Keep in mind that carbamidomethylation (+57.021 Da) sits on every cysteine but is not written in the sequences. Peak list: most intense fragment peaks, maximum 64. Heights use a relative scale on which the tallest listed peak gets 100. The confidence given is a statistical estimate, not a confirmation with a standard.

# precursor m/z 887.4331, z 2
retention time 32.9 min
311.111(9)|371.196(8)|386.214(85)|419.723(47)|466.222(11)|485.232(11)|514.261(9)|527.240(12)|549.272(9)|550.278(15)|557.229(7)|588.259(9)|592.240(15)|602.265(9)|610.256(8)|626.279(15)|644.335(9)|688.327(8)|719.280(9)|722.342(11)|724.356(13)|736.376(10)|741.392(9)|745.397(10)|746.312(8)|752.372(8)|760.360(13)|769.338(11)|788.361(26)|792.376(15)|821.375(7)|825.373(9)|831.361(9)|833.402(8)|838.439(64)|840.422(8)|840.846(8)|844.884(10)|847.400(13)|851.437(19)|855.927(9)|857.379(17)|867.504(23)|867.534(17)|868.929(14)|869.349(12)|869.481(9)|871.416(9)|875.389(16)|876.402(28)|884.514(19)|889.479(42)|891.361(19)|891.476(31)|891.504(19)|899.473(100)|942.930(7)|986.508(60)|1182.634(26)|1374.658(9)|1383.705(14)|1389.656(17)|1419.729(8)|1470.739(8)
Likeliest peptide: GM(ox)VSSGGPVSPGPVYPGGR
Match confidence: 0.90
Modified residues: oxidation on M2 | Elemental formula: C76H120N22O25S | Calculated monoisotopic mass: 1772.8516 Da | Explained intensity: 35% | Cleavages seen: 8 of 18 | Precursor neutral mass: 1772.852 Da
Assignments: y4 386.214, y5 549.272, b7 592.240, y7 745.397, b9 788.361, a10 847.400, b10-18 857.379, b10 875.389, y9 899.473, y10 986.508, y12 1182.634, y15 1383.705, y16 1470.739

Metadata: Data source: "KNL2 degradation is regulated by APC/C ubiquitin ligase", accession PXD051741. The biological source of the sample is Arabidopsis thaliana. Protein digestion was performed with trypsin. MS used: maXis.